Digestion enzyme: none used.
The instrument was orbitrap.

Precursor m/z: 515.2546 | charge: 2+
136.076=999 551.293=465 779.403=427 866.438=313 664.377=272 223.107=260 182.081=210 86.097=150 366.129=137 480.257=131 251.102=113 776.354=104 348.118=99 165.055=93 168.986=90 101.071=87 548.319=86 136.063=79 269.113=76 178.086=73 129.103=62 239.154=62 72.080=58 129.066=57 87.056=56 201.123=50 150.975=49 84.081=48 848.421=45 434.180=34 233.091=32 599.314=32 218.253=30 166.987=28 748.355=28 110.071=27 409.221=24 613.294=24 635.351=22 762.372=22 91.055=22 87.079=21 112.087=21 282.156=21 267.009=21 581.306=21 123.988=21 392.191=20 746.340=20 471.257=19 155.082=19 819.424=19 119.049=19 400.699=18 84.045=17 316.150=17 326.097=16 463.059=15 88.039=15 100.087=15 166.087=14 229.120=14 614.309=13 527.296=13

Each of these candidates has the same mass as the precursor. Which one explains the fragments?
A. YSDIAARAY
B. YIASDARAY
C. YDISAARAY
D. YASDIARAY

Option A. Ion matches (b and y): 10 for A, 5 for B, 6 for C and 5 for D.

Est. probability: 99%
Identified fragments: 136.076 -> Y immonium, 551.293 -> y5, 779.403 -> y7, 866.438 -> y8, 664.377 -> y6, 223.107 -> a2, 182.081 -> y1, 86.097 -> L/I immonium, 366.129 -> b3, 480.257 -> y4, 251.102 -> b2, 348.118 -> b3-18, 201.123 -> int(DI-28), 848.421 -> b8, 233.091 -> b2-18, 409.221 -> y3, 762.372 -> y7-17, 112.087 -> R-17 immonium, 392.191 -> y3-17, 316.150 -> int(SDI), 88.039 -> D immonium, 229.120 -> int(DI)